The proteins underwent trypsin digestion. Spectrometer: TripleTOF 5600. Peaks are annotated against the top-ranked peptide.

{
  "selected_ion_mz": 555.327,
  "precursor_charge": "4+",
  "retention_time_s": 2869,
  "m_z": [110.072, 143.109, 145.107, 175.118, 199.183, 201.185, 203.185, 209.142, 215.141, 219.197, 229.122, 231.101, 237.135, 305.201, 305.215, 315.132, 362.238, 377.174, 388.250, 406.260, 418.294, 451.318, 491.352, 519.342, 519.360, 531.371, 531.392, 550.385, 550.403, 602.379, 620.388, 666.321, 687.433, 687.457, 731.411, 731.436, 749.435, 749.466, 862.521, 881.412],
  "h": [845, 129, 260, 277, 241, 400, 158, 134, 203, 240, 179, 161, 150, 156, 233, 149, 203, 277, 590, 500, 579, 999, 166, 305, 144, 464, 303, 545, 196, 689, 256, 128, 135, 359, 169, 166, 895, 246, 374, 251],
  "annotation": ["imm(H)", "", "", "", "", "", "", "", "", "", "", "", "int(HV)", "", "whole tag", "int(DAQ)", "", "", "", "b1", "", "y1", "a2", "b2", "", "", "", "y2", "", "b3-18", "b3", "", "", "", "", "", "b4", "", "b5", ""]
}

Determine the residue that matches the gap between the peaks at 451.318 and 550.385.
The residue mass of valine (V) is 99.068, which matches the gap of 99.067.

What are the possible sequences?
- [iTRAQ8plex]-TLTELILDAQEHVK[iTRAQ8plex]	firm

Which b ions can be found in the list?
b1, b2, b3, b4 and b5.

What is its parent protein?
HMG box domain-containing protein (UBTF, A0ABI7WNL0), residues 117 to 130.

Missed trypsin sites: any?
There are none.

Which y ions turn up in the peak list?
y1 and y2.